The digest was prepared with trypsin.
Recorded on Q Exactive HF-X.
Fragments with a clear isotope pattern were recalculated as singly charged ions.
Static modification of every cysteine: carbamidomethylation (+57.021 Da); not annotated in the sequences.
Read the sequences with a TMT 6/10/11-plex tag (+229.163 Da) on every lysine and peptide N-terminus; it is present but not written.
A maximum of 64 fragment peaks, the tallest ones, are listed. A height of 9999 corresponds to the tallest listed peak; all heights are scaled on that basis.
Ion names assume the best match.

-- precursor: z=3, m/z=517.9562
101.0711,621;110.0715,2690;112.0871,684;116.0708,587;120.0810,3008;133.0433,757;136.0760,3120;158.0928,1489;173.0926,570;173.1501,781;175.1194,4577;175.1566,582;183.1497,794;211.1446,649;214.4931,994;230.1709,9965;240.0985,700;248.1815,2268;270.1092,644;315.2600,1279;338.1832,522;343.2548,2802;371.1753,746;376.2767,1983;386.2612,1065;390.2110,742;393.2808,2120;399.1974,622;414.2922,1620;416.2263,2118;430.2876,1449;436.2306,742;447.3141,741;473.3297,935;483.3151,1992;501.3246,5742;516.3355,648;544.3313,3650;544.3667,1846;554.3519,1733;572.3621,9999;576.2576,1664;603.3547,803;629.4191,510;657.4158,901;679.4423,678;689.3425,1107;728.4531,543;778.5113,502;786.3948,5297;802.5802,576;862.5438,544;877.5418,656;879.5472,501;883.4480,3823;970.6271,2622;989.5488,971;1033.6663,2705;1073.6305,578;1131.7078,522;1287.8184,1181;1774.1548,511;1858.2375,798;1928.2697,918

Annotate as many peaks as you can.
R-NH3 immonium = 112.0871, C(cam) immonium = 133.0433, y1-NH3 = 158.0928, y1 = 175.1194, int(PL-CO) = 183.1497, int(PL) = 211.1446, tag ion = 230.1709, a1 = 315.2600, b1 = 343.2548, int(PLC) = 371.1753, y4-NH3 = 399.1974, b2 = 414.2922, y4 = 416.2263, a3 = 473.3297, b3-H2O = 483.3151, b3 = 501.3246, a4 = 544.3667, b4-H2O = 554.3519, b4 = 572.3621, y5 = 576.2576, y6 = 689.3425, y7 = 786.3948, y8 = 883.4480

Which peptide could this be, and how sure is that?
LASAPPPLCPSGR - confident